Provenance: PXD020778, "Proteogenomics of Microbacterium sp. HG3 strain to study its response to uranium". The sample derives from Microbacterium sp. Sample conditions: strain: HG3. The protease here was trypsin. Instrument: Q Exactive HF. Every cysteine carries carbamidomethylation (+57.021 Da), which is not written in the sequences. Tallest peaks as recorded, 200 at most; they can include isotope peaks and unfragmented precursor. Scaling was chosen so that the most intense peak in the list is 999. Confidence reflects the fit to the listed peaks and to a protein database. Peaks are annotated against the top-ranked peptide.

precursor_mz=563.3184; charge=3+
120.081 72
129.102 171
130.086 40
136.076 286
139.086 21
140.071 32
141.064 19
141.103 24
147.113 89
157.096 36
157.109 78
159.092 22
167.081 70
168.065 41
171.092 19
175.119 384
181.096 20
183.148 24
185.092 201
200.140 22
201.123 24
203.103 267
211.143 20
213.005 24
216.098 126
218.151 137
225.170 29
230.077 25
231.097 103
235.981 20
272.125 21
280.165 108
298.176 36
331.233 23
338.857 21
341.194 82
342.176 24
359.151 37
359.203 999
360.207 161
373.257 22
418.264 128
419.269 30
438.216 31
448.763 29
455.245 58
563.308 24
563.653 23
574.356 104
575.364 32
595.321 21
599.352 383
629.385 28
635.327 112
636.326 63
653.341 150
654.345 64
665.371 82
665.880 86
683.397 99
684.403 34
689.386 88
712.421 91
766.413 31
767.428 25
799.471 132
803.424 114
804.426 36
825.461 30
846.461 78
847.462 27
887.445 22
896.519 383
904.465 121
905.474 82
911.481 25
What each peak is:
175.12 y1
359.20 y3
683.40 b6
846.46 b7
665.37 b11++
157.11 y1-H2O
341.19 y3-H2O
342.18 y3-NH3
825.46 y7-NH3
599.35 b10-NH3++
136.08 imm Y
159.09 imm W
360.21 y3 M+1
684.40 b6 M+1
847.46 b7 M+1
Likeliest peptide: RIWVAGYIVRDPSR
ID confidence: 0.90
Calculated monoisotopic mass: 1686.9318 Da
Error: +0.9 ppm
Explained intensity: 40%
Bonds covered: 4 of 13
Observed mass: 1686.933 Da